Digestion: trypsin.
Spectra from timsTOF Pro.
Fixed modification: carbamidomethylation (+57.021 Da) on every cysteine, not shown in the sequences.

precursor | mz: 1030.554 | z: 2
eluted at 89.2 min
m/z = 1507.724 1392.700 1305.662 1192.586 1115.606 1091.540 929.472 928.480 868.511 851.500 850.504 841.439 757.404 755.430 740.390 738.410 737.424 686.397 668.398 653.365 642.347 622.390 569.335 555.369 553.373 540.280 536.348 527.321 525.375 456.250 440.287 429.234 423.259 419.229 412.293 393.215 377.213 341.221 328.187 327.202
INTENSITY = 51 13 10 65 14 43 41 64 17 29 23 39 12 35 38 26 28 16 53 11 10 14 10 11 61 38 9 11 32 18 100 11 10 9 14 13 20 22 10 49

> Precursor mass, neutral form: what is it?
M = (m/z − 1.00728) × 2 = 2059.093 Da.

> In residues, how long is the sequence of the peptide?
18 residues.

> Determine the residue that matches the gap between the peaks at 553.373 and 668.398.
Observed difference: 115.025. Matching residue: aspartate (D). Residue mass: 115.027.

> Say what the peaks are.
377.213 (y3), 540.280 (y4), 653.365 (y5), 740.390 (y6), 841.439 (y7), 928.480 (y8), 1091.540 (y9), 1192.586 (y10), 1305.662 (y11), 1392.700 (y12), 1507.724 (y13), 327.202 (b3), 440.287 (b4), 553.373 (b5), 668.398 (b6), 755.430 (b7), 868.511 (b8), 423.259 (b4-NH3), 536.348 (b5-NH3), 737.424 (b7-H2O), 738.410 (b7-NH3), 850.504 (b8-H2O), 851.500 (b8-NH3), 1115.606 (b10-NH3), 412.293 (a4), 525.375 (a5), 341.221 (internal LNL), 429.234 (internal LIDS)

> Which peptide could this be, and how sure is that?
VLNLIDSITYSTSLYTTR
Conf.: very strong

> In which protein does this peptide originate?
AAA+ ATPase domain-containing protein (EDS130_LOCUS31296, A0A815EEB3, Adineta ricciae), residues 3744 to 3761 (not unique: other genes encoding it, 2).

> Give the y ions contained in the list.
y3, y4, y5, y6, y7, y8, y9, y10, y11, y12 and y13.

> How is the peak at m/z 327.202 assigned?
The peak at m/z 327.202 is assigned to b3, which represents the first 3 residues (VLN), charge 1+.